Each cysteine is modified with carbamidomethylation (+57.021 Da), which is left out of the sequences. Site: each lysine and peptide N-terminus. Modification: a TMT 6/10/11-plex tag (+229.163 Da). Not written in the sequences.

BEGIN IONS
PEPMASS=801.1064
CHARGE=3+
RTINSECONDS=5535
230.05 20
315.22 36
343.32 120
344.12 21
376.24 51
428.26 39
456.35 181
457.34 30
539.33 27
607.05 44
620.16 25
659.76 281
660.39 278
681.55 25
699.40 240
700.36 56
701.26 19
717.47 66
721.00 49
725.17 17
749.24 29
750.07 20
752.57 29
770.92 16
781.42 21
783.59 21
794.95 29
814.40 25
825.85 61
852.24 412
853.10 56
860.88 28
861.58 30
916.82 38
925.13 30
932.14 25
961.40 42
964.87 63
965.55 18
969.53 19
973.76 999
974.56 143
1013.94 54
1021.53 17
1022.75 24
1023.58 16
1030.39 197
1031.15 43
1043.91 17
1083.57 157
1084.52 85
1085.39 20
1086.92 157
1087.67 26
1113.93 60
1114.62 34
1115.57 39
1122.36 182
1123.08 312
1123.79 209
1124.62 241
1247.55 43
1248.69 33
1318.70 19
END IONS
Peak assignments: y1 at 376.24, y2 at 539.33, y3 at 699.40, y4 at 814.40, y5 at 961.40, y6 at 1318.70, y6++ at 659.76, y7++ at 717.47, y10++ at 860.88, y11++ at 925.13, y12++ at 973.76, y13++ at 1030.39, b1 at 343.32, b2 at 456.35, b4 at 681.55, b5 at 752.57, b8 at 1083.57, b9++ at 721.00, b11++ at 852.24, b12++ at 932.14, a1 at 315.22, a2 at 428.26, b2 iso1 at 457.34, y3 iso1 at 700.36, b8 iso1 at 1084.52
Match: LLPQASEDKFDCYK
Posterior probability: 0.99
Modifications: only the fixed ones
Elemental formula: C100[13C]12H176N21[15N]3O31S
Error: +0.3 ppm
Explained intensity: 56%
Cleavages seen: 12 of 13
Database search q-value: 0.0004
Protein: ALS2 C-terminal-like protein (ALS2CL, Q60I27)
Species: Homo sapiens
Precursor neutral mass: 2400.297 Da
Residues whose order the peaks leave open: S6-E7

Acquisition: Species of origin: Homo sapiens. Sample details: fraction: 17. The enzyme used for digestion was trypsin. Fragmentation by CID; spectra measured on Orbitrap Fusion Lumos. Fragment masses are of low resolution, good to about 0.5 m/z.